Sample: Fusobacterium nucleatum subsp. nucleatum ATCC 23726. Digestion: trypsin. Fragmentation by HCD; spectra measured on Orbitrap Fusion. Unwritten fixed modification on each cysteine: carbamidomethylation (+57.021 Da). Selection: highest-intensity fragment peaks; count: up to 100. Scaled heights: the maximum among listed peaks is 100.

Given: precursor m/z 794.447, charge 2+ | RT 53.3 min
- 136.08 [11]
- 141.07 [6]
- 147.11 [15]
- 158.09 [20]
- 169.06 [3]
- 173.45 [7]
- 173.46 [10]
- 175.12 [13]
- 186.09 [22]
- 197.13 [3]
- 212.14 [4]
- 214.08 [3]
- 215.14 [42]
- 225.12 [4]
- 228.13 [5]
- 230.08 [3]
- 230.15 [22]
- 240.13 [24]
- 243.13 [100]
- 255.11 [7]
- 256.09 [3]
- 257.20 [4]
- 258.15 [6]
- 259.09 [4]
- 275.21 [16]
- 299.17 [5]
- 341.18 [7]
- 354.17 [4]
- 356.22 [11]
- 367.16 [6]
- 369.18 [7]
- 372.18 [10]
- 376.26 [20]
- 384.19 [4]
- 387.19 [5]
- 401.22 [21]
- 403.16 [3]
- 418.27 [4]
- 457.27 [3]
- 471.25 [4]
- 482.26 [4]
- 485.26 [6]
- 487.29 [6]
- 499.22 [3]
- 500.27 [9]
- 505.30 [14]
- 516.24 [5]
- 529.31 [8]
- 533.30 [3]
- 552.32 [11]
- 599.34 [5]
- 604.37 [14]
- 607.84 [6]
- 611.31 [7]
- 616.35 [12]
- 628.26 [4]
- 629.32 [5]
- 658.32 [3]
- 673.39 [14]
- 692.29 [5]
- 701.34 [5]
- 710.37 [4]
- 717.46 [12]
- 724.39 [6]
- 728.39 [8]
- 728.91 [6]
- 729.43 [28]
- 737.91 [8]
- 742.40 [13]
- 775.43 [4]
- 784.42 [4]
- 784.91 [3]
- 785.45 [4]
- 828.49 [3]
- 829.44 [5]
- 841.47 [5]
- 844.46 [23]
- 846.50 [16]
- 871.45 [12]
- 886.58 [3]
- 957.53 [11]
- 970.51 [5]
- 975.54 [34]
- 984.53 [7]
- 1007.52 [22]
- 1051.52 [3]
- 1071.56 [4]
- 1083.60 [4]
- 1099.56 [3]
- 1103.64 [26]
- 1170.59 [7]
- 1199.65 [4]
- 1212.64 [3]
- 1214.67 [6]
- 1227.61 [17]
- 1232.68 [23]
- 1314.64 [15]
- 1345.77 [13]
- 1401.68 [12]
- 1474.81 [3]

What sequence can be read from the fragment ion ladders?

Given a precursor m/z of 794.447 and a charge of 2+, the neutral mass equals 1586.879 Da.

y-ion series, C-terminus onward, starting at 19.018 (water plus a proton):
y1 147.11: +128.09 = K
y2 275.21: +128.10 = K
y3 376.26: +101.05 = T
y4 505.30: +129.04 = E
y5 604.37: +99.07 = V
y6 717.46: +113.09 = L/I
y7 846.50: +129.04 = E
y8 975.54: +129.04 = E
y9 1103.64: +128.10 = K
y10 1232.68: +129.04 = E
y11 1345.77: +113.09 = L/I
y12 1474.81: +129.04 = E
MH+ minus the last y ion: 113.08 = L/I

b series from the N-terminal end, starting value H+ (1.007):
b2 243.13: +242.12 = perhaps E + L/I, or K + N (order unknown)
b3 356.22: +113.09 = L/I
b4 485.26: +129.04 = E
b6 742.40: +257.14 = perhaps E + K, or R + T (order unknown)
b7 871.45: +129.05 = E
b8 984.53: +113.08 = L/I
b9 1083.60: +99.07 = V
b10 1212.64: +129.04 = E
From the end of the b ladder to the whole peptide (MH+, less water): 357.24 = a gap, not read here

The matched peptide reads IEIEKEEIVETKK and has a calculated mass of 1586.877 Da. Note that the steps do not separate L from I.

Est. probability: 99%
Ions assigned:
y_1	147.11
internal-TK-H2O	212.14
a_2	215.14
b_2-H2O	225.12
internal-TK	230.15
internal-EK-H2O	240.13
b_2	243.13
y_2-H2O	257.20
internal-EK	258.15
internal-EE	259.09
y_2	275.21
internal-EIE-H2O	354.17
b_3	356.22
internal-EKE-H2O	369.18
internal-EIE	372.18
y_3	376.26
internal-EKE	387.19
a_4	457.27
internal-EEIV	471.25
b_4	485.26
y_4-H2O	487.29
internal-EIEK	500.27
y_4	505.30
b_9-H2O²⁺	533.30
y_9²⁺	552.32
y_5	604.37
y_10-H2O²⁺	607.84
y_11²⁺	673.39
y_6	717.46
b_6-H2O	724.39
y_12-H2O²⁺	728.91
y_12²⁺	737.91
b_6	742.40
prec-H2O²⁺	785.45
y_7-H2O	828.49
y_7	846.50
b_7	871.45
y_8-H2O	957.53
y_8	975.54
b_8	984.53
b_9	1083.60
y_9	1103.64
b_10	1212.64
y_10-H2O	1214.67
y_10	1232.68
y_11	1345.77
y_12	1474.81
Another precursor seems to contribute: NASSGYYDLSKPER (2+, m/z 793.88): y_1 175.12, b_2 186.09, y_3 401.22, y_4 529.31, y_5 616.35, y_6 729.43, y_7 844.46, y_8 1007.52, y_9 1170.59, y_10 1227.61, y_11 1314.64, y_12 1401.68